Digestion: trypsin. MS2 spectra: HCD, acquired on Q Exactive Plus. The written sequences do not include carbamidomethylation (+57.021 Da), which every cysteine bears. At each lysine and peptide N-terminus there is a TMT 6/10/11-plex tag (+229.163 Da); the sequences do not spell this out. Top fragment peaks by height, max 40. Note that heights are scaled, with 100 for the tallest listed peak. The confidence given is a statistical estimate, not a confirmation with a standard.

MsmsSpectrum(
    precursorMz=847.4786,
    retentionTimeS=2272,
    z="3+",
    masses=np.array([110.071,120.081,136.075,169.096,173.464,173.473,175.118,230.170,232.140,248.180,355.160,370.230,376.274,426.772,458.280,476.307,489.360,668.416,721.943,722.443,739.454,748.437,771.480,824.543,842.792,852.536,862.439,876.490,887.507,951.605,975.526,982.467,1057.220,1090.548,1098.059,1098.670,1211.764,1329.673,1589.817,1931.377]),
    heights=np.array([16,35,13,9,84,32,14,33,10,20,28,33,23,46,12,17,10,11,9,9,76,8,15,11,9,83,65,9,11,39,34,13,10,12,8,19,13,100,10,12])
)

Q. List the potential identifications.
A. N(deam)LPIALVFLPAADIPTFVGEGR
Estimated probability: 95%

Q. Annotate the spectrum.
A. y13 = 1329.673 | b6 = 852.536 | b5 = 739.454 | y8 = 862.439 | b7 = 951.605 | imm. F = 120.081 | y9 = 975.526 | cleaved tag = 230.170 | PAAD internal = 355.160 | b8 = 1098.670 | y1 = 175.118 | b9 = 1211.764 | y10 = 1090.548 | b2 = 458.280 | a6 = 824.543 | b4 = 668.416 | y2 = 232.140 | y15 = 1589.817 | PA internal = 169.096

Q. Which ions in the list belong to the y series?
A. y1, y2, y8, y9, y10, y13 and y15.